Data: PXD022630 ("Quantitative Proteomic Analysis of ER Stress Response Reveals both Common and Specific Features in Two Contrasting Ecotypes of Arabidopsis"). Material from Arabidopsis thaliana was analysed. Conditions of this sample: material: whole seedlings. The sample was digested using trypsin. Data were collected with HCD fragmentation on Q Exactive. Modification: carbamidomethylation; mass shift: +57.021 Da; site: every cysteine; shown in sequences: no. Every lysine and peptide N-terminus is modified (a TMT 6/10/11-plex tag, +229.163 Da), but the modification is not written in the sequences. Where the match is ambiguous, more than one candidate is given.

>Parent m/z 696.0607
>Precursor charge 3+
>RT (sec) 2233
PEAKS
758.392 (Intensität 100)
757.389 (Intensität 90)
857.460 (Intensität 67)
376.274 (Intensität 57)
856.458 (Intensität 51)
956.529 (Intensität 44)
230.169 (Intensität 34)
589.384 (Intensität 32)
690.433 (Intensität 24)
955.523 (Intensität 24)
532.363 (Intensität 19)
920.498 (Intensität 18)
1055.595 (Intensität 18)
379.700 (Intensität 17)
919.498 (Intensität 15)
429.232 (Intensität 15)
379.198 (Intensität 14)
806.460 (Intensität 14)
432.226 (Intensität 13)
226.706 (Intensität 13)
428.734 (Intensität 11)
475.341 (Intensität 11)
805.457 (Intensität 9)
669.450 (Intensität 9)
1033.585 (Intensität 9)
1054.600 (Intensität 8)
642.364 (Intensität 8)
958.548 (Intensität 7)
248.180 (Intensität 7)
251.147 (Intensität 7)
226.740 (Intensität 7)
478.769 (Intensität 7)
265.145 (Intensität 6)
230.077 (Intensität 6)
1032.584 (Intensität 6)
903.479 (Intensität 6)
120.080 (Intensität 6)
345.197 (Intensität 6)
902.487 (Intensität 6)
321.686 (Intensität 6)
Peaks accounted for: 376.274: y1, 475.341: y2, 532.363: y3, 589.384: y4, 690.433: y5, 805.457: y6, 919.498: y7, 1032.584: y8, 345.197: b1, 432.226: b2, 642.364: b4, 757.389: b5, 856.458: b6, 955.523: b7, 1054.600: b8, 230.077: internal-ND, 230.169: intact tag
Possible identities:
1. DSPLDVVVINDTGGVK, probability 99%
PTMs: only the fixed ones
Molecular formula: C86[13C]8H158N20[15N]2O30
Theoretical neutral mass: 2085.1723 Da
Precursor error: -5.8 ppm
Bond coverage: 14 of 15
Measured neutral mass: 2085.160 Da
Residues whose order the peaks leave open: P3-L4